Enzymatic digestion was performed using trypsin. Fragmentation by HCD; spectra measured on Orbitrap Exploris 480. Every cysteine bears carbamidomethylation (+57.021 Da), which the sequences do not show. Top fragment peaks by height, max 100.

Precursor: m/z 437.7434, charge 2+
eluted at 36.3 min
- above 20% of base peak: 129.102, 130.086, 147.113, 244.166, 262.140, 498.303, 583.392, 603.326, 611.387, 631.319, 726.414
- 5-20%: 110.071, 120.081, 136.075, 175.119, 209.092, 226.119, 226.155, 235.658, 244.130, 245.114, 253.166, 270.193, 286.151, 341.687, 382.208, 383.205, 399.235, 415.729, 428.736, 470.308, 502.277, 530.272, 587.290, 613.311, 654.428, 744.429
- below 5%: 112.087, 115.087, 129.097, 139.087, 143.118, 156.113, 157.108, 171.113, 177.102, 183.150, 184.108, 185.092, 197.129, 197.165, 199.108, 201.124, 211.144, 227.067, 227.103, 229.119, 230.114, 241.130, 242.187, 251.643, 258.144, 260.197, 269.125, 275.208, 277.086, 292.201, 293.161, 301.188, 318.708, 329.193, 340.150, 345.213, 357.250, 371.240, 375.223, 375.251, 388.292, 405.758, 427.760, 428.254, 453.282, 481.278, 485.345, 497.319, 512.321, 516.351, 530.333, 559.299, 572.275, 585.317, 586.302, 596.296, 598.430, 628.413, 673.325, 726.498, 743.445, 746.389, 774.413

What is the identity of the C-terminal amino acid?
That is lysine (K).

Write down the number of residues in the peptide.
It contains 7 residues.

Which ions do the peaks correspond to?
129.102 [y1-18], 147.113 [y1], 130.086 [y1-17], 244.166 [y2], 631.319 [b5], 603.326 [a5], 530.272 [b4], 613.311 [b5-18], 226.155 [y2-18], 120.081 [Imm-F], 428.736 [precursor-18(2+)], 502.277 [a4], 286.151 [b2], 383.205 [b3], 269.125 [b2-17], 112.087 [Imm-R-17], 345.213 [y3]

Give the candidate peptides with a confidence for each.
REPFTPK (confidence 95%)

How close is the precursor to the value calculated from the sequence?
Theoretical m/z = 437.7427, thus error = +1.6 ppm.

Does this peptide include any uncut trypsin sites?
1 found, after R1.

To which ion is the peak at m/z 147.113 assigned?
The peak at m/z 147.113 is assigned to y1, which represents the last residue (K), charge 1+.

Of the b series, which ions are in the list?
b2, b3, b4 and b5.